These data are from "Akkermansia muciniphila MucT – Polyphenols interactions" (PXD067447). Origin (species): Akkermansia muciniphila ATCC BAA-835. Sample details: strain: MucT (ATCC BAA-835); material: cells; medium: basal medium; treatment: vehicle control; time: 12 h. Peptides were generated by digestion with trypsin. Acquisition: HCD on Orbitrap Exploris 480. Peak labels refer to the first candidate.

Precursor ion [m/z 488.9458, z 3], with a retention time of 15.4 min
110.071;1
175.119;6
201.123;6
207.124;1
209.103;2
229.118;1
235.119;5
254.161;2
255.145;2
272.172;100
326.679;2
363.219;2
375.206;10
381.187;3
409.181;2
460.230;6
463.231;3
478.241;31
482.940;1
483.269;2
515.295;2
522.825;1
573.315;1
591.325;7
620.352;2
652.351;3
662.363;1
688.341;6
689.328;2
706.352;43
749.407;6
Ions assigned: y1 175.12 | y8^2+ 522.83 | b2 209.10 | y10-NH3^2+ 620.35 | precursor-H2O^3+ 482.94 | precursor-NH3^3+ 483.27 | imm. H 110.07
Shortlist:
1. HAPDRRPFLLSR	fairly confident
Elemental formula: C65H105N23O16
Monoisotopic mass: 1463.8110 Da
Precursor error: +3.1 ppm